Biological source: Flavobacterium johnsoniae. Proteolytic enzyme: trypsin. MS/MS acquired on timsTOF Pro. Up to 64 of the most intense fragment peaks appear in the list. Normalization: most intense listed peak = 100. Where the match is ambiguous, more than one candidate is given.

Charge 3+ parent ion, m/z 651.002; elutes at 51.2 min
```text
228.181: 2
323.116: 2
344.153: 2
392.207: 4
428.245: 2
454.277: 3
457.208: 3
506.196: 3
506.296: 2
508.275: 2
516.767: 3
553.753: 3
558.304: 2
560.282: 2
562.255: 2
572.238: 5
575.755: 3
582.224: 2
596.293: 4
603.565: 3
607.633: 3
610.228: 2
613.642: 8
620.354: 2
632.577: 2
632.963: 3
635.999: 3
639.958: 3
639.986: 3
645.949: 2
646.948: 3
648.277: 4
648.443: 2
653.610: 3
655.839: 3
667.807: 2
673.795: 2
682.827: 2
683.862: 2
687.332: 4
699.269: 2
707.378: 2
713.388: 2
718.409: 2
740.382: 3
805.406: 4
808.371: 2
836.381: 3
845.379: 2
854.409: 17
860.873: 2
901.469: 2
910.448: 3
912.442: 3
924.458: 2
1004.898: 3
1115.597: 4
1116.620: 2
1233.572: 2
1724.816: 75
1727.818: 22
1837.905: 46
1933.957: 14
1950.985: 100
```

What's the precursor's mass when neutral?
Neutral mass: 1949.984 Da; formula: (m/z − 1.00728) × 3.

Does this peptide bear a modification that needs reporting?
None to report.

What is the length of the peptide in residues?
Number of residues: 18.

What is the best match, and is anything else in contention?
ILDNENHPVSNVNITSGK (confidence 0.99)

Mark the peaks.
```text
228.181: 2 ?
323.116: 2 ?
344.153: 2 ?
392.207: 4 y4
428.245: 2 ?
454.277: 3 ?
457.208: 3 ?
506.196: 3 ?
506.296: 2 ?
508.275: 2 ?
516.767: 3 b9 2+
553.753: 3 ?
558.304: 2 y11 2+
560.282: 2 b10 2+
562.255: 2 ?
572.238: 5 ?
575.755: 3 ?
582.224: 2 ?
596.293: 4 ?
603.565: 3 ?
607.633: 3 ?
610.228: 2 ?
613.642: 8 ?
620.354: 2 ?
632.577: 2 ?
632.963: 3 ?
635.999: 3 ?
639.958: 3 ?
639.986: 3 ?
645.949: 2 ?
646.948: 3 ?
648.277: 4 ?
648.443: 2 ?
653.610: 3 ?
655.839: 3 ?
667.807: 2 ?
673.795: 2 ?
682.827: 2 ?
683.862: 2 y13 2+
687.332: 4 ?
699.269: 2 ?
707.378: 2 ?
713.388: 2 ?
718.409: 2 y7
740.382: 3 ?
805.406: 4 y15 2+
808.371: 2 ?
836.381: 3 b7
845.379: 2 ?
854.409: 17 y16-NH3 2+
860.873: 2 ?
901.469: 2 y9-H2O
910.448: 3 y17-H2O 2+
912.442: 3 ?
924.458: 2 ?
1004.898: 3 ?
1115.597: 4 y11
1116.620: 2 ?
1233.572: 2 b11
1724.816: 75 y16
1727.818: 22 ?
1837.905: 46 y17
1933.957: 14 ?
1950.985: 100 prec
```